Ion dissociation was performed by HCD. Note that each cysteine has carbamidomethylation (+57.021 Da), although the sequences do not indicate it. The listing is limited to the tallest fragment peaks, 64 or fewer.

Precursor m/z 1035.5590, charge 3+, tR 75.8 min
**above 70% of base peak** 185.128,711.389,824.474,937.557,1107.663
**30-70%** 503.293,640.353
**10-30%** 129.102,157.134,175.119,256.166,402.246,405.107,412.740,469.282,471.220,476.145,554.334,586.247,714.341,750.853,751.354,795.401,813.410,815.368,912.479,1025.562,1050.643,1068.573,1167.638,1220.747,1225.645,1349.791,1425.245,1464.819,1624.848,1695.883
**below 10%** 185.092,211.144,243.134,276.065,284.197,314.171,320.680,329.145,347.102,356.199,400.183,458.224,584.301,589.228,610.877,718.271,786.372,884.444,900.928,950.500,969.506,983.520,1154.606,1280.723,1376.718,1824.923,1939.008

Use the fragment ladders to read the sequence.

Neutral mass 3103.655 Da (precursor m/z 1035.5590, 3+).

From the C-terminus, the y series, with water plus one proton (19.018) as its origin:
y1 175.119: +156.101 = R
y3 402.246: +227.127 = maybe A + R, or L/I + N, or Q + V; order not shown
y4 503.293: +101.047 = T
y5 640.353: +137.060 = H
y6 711.389: +71.036 = A
y7 824.474: +113.085 = L/I
y8 937.557: +113.083 = L/I
y9 1050.643: +113.086 = L/I
y10 1107.663: +57.020 = G
y11 1220.747: +113.084 = L/I
y12 1349.791: +129.044 = E
y13 1464.819: +115.028 = D
y14 1624.848: +160.029 = C(+57.02)
y15 1695.883: +71.035 = A
y16 1824.923: +129.040 = E
Last y ion to whole peptide (MH+): 1279.74 = a stretch that the mass alone does not identify

The b series goes from the N-terminus, and its starting value is a proton (1.007):
b2 185.128: +184.121 = maybe A + L/I; order not shown
b3 256.166: +71.038 = A
b 584.301: +328.135 = a stretch that the mass alone does not identify
b 969.506: +385.205 = a stretch that the mass alone does not identify
b 1068.573: +99.067 = V
b 1167.638: +99.065 = V
b 1280.723: +113.085 = L/I

These steps get as far as <184.121>A<328.135><385.205>VVLEACDELGLLLAHT<227.127>R, leaving the gaps open. Mass does not tell L from I, so L stands for either.

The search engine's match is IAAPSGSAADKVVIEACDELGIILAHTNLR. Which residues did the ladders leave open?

184.121: IA, 184.121 by calculation
328.135: PSGS, 328.138 by calculation
385.205: AADK, 385.196 by calculation
227.127: NL, 227.127 by calculation
Whole peptide: calculated 3103.634 Da, measured 3103.655.

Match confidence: 99%
Ion assignments:
a(2)+: 157.134
y(1)+: 175.119
int PS: 185.092
b(2)+: 185.128
int IE: 243.134
b(3)+: 256.166
int CD: 276.065
int LGI: 284.197
int IEA: 314.171
y(5)++: 320.680
int PSGS: 329.145
int ACD: 347.102
y(6)++: 356.199
int PSGSA: 400.183
y(3)+: 402.246
int CDE: 405.107
y(7)++: 412.740
y(8)++: 469.282
int PSGSAA: 471.220
int EACD: 476.145
y(4)+: 503.293
y(10)++: 554.334
b(7)+: 584.301
y(11)++: 610.877
y(5)+: 640.353
y(6)+: 711.389
y(7)+: 824.474
y(8)+: 937.557
y(27)+++: 950.500
b(11)+: 969.506
y(9)+: 1050.643
b(12)+: 1068.573
y(10)+: 1107.663
b(13)+: 1167.638
y(11)+: 1220.747
b(14)+: 1280.723
y(12)+: 1349.791
y(26)++: 1376.718
y(27)++: 1425.245
y(13)+: 1464.819
y(14)+: 1624.848
y(15)+: 1695.883
y(16)+: 1824.923